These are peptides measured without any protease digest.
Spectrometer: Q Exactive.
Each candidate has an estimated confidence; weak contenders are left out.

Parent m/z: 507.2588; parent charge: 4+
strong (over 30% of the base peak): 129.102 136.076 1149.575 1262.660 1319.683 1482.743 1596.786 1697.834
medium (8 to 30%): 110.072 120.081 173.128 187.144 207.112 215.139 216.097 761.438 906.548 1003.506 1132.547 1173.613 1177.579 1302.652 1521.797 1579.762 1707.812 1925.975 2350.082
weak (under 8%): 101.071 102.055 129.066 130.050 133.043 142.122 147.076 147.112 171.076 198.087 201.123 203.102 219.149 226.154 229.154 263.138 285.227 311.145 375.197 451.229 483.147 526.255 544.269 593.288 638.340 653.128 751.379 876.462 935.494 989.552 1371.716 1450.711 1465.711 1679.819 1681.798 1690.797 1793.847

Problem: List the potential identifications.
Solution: ITNTNYGIC(cam)LDSRRSKQ (prob. 0.99)

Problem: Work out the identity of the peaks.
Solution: Imm-Q 101.071, y1-H2O 129.066, y1-NH3 130.050, Imm-C(cam) 133.043, Imm-Y 136.076, y1 147.076, a2 187.144, internal TN-H2O 198.087, b2 215.139, internal TN 216.097, b5-H2O 526.255, b5 544.269, y6 761.438, y7 876.462, y8 989.552, b10-H2O 1132.547, y9 1149.575, y10 1262.660, y11-NH3 1302.652, y11 1319.683, y12-NH3 1465.711, y12 1482.743, y13-NH3 1579.762, y13 1596.786, y14-H2O 1679.819, y14 1697.834

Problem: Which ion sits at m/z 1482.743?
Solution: It is y12 at m/z 1482.743: the last 12 residues (YGICLDSRRSKQ), charge 1+.

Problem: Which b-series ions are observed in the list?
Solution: b2 and b5.